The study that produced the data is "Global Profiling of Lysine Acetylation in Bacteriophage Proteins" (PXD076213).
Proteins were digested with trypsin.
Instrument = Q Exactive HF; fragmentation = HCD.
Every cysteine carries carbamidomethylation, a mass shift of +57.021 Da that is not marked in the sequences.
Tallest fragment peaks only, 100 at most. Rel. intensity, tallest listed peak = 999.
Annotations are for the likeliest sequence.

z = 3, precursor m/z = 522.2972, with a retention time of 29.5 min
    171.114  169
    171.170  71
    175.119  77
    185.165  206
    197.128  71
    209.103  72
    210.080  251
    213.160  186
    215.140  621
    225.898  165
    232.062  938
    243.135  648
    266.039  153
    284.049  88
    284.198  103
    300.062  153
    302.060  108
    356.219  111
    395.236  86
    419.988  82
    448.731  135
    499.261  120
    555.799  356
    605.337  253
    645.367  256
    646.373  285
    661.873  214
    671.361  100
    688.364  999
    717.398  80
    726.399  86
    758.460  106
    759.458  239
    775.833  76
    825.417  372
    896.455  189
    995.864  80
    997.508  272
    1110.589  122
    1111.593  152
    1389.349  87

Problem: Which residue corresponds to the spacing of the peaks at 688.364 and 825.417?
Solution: The observed gap, 137.053, agrees with the residue mass of histidine (H), 137.059.

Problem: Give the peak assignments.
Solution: 688.364 -> y6 | 243.135 -> b2 | 215.140 -> a2 | 825.417 -> y7 | 555.799 -> y10²⁺ | 997.508 -> y9 | 605.337 -> y11²⁺ | 661.873 -> y12²⁺ | 185.165 -> int. LV-CO | 896.455 -> y8 | 213.160 -> int. LV | 1111.593 -> y10 M+1 | 448.731 -> y8²⁺ | 1110.589 -> y10 | 499.261 -> y9²⁺ | 356.219 -> b3 | 726.399 -> y13²⁺ | 717.398 -> y13-H2O²⁺ | 175.119 -> y1 | 209.103 -> int. AH

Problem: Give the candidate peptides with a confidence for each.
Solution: {"IELVLTAHPTEVSR": "99%"}

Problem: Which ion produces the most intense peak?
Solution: m/z 688.364 is identified as y6, representing the last 6 residues (PTEVSR), charge 1+.

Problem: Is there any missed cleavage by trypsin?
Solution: Zero.